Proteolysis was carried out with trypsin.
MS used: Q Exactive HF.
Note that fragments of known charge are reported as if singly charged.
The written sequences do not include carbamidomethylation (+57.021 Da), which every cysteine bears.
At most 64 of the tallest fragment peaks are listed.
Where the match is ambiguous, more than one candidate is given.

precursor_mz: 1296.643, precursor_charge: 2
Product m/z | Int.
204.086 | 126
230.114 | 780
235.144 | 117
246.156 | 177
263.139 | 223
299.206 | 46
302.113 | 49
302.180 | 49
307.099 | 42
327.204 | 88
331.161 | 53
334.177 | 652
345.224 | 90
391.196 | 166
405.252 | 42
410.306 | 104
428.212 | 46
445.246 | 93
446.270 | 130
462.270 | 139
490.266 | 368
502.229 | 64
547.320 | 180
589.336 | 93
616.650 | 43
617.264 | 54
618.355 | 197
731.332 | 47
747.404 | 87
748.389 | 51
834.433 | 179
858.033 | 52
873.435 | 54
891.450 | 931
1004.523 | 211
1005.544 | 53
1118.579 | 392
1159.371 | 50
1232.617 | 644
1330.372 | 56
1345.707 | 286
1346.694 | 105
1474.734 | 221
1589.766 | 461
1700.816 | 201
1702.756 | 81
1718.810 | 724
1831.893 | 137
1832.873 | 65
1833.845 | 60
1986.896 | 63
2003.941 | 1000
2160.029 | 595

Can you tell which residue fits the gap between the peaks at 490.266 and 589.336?
The gap is 99.070, which matches valine (V), residue mass 99.068.

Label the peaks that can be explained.
* 246.16 = y2 +AR
* 345.22 = y3 +V
* 446.27 = y4 +T
* 547.32 = y5 +T
* 618.36 = y6 +A
* 747.40 = y7 +E
* 834.43 = y8 +S
* 891.45 = y9 +G
* 1004.52 = y10 +L
* 1118.58 = y11 +N
* 1232.62 = y12 +N
* 1345.71 = y13 +L
* 1589.77 = y15 +DE
* 1718.81 = y16 +E
* 1831.89 = y17 +I
* 2003.94 = y19 +GD
* 2160.03 = y21 +GV
* 263.14 = b2 +VY
* 334.18 = b3 +A
* 490.27 = b5 +VG
* 589.34 = b6 +V
* 873.44 = y9-H2O
* 1700.82 = y16-H2O
* 1986.90 = y19-NH3
* 235.14 = a2
* 462.27 = a5
* 327.20 = internal-AVGV
* 391.20 = internal-YAVG

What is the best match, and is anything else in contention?
  VYAVGVGDIEDELNNLGSEATTVAR (secure)

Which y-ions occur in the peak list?
y2, y3, y4, y5, y6, y7, y8, y9, y10, y11, y12, y13, y15, y16, y17, y19 and y21.

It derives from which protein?
Uncharacterized protein col6a3 isoform X1 (col6a3, A0AC58GGD6), residues 12346 to 12370.